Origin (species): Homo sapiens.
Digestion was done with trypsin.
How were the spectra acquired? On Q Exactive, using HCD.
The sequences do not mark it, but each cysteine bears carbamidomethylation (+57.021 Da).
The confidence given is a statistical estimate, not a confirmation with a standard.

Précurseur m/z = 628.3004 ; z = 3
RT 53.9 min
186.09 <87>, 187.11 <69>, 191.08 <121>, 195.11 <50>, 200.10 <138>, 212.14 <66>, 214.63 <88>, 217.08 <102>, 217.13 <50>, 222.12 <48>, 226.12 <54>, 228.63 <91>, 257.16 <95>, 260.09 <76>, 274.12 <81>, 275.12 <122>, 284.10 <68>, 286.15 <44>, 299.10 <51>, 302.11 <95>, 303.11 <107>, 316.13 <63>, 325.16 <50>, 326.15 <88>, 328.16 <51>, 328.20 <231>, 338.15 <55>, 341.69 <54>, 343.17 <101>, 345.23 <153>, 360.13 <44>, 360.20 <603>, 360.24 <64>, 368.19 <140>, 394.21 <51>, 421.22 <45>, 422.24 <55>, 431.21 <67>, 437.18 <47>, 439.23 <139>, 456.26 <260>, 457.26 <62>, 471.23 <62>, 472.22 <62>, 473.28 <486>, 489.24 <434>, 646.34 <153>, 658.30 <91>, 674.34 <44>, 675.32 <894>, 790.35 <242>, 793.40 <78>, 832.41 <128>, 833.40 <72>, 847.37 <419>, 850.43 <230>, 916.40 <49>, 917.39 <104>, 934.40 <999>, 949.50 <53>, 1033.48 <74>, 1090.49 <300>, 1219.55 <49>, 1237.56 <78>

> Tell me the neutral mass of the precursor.
The expression (m/z − 1.00728) × 3 evaluates to 1881.879 Da.

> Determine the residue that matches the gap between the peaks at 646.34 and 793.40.
They sit 147.06 apart, and that matches phenylalanine (F) (residue mass 147.07).

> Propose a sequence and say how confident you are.
* KGAAQW(kyn)FGVSGDWEGQR: 90%

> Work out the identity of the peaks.
  186.09 internal-GQ
  187.11 internal-VS
  200.10 internal-AQ
  228.63 b5++
  257.16 b3
  260.09 internal-SGD
  274.12 internal-DW-CO
  286.15 y2-NH3
  302.11 internal-DW
  316.13 internal-WE
  328.16 internal-GAAQ
  328.20 b4
  338.15 internal-W(kyn)F
  343.17 y3-NH3
  360.20 y3
  439.23 b5-NH3
  456.26 b5
  471.23 y4-H2O
  472.22 y4-NH3
  489.24 y4
  646.34 b6
  658.30 y5-NH3
  675.32 y5
  790.35 y6
  793.40 b7
  832.41 b8-H2O
  833.40 b8-NH3
  847.37 y7
  850.43 b8
  916.40 y8-H2O
  917.39 y8-NH3
  934.40 y8
  949.50 b9
  1033.48 y9
  1090.49 y10
  1219.55 y11-H2O
  1237.56 y11

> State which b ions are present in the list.
b3, b4, b5, b6, b7, b8 and b9.

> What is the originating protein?
Inactive rhomboid protein 2 (RHBDF2, Q6PJF5), residues 120 to 136.

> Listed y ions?
y3, y4, y5, y6, y7, y8, y9, y10 and y11.